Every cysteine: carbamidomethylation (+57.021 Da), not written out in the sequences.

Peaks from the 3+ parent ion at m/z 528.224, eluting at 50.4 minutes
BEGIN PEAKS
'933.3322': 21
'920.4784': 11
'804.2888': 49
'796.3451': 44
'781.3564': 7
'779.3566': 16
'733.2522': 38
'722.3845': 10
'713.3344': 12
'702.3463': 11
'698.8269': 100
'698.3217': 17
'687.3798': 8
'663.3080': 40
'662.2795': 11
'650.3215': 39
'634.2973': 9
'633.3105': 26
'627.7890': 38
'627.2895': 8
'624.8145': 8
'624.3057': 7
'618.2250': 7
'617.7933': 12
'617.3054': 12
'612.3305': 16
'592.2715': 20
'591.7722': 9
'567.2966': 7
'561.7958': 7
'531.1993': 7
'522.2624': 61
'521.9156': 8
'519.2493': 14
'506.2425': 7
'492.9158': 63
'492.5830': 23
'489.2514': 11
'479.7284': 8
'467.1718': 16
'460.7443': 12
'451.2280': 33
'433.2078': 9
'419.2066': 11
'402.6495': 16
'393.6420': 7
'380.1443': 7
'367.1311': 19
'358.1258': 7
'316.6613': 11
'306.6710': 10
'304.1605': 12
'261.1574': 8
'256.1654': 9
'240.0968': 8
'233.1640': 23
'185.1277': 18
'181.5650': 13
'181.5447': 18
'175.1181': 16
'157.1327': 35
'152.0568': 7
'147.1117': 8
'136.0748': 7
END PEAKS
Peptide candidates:
1. CRDADDAEQAFER (very strong)
Chemical formula: C62H95N21O26S | Calculated mass: 1581.6478 Da | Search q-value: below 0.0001 | Protein: Proline-serine-threonine phosphatase-interacting protein 1 (Pstpip1, P97814) | Measured neutral mass: 1581.650 Da
Explained peaks: y1 +R at 175.1181, y2 +E at 304.1605, y3 +F at 451.2280, y4 +A at 522.2624, y5 +Q at 650.3215, y6 +E at 779.3566, b5 at 618.2250, b6 +D at 733.2522, b6^2 at 367.1311, b7 +A at 804.2888, b7^2 at 402.6495, b8 +E at 933.3322, b8^2 at 467.1718, b9^2 +Q at 531.1993, y5-H2O^2 at 316.6613, b6-H2O^2 at 358.1258, b7-H2O^2 at 393.6420

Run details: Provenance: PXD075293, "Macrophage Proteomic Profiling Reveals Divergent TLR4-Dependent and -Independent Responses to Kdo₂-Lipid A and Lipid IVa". The origin of the sample is Mus musculus. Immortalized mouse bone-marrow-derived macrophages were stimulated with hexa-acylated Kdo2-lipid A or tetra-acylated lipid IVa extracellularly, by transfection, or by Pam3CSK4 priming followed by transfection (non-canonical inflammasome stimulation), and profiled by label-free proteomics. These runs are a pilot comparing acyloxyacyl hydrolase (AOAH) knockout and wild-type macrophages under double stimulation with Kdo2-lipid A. Sample details: strain: immortalized bone-marrow-derived macrophages (iBMDM); material: cells; genotype: wild type; treatment: Pam3CSK4 priming then transfected Kdo2-lipid A (double stimulation); time: 6 h priming then 24 h transfection. Enzyme used for proteolysis: trypsin. Setup: LTQ Orbitrap Elite, HCD.